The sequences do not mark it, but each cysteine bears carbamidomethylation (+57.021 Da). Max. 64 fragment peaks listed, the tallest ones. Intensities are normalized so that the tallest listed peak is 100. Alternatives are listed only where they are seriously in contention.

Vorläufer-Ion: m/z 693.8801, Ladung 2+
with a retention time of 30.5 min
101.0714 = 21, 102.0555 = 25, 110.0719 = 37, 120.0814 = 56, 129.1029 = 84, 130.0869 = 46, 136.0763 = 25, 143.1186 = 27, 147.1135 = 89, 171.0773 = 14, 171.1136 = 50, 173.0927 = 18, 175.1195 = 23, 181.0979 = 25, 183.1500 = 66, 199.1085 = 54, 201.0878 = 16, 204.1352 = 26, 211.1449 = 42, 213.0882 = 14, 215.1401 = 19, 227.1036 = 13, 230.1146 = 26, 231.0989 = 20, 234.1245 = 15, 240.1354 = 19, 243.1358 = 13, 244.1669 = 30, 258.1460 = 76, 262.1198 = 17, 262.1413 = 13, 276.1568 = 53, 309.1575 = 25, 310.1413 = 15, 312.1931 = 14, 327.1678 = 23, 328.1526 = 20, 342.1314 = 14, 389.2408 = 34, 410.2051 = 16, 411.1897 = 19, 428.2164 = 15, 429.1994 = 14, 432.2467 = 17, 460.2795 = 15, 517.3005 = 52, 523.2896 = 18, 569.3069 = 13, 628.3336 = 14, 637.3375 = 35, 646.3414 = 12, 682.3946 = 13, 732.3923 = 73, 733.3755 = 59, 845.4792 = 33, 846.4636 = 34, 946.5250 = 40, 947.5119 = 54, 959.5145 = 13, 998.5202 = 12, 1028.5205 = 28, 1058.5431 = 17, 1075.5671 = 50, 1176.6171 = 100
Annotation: 147.1135 = y1, 276.1568 = y2, 389.2408 = y3, 460.2795 = y4, 517.3005 = y5, 646.3414 = y6, 733.3755 = y7, 846.4636 = y8, 947.5119 = y9, 1075.5671 = y10, 1176.6171 = y11, 637.3375 = y12(2+), 211.1449 = b2, 312.1931 = b3, 998.5202 = b10, 129.1029 = y1-H2O, 130.0869 = y1-NH3, 258.1460 = y2-H2O, 628.3336 = y6-H2O, 1058.5431 = y10-NH3, 523.2896 = b5-H2O, 183.1500 = a2, 171.1136 = internal-PT-CO, 181.0979 = internal-PT-H2O, 199.1085 = internal-PT, 215.1401 = internal-TI, 230.1146 = internal-TQ, 243.1358 = internal-IE, 309.1575 = internal-PTQ-H2O, 327.1678 = internal-PTQ, 428.2164 = internal-PTQT, 101.0714 = imm(Q), 102.0555 = imm(E)
Candidate: LPTQTISQ[Deamidated]GAIEK, probability 99%
PTMs: deamidation on Q8; Molecular formula: C60H103N15O22; Calculated monoisotopic mass: 1385.7402 Da; Cleavages seen: 12 of 12; Neutral mass: 1385.746 Da

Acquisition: Species: Homo sapiens. Experimental condition: clinical group: histologically normal; time: adult; material: liver; extract: basic reversed-phase peptide fractionation; method: basic reversed-phase fractionation, LTQ Orbitrap Velos; fraction: 03. The experiment used HCD for fragmentation.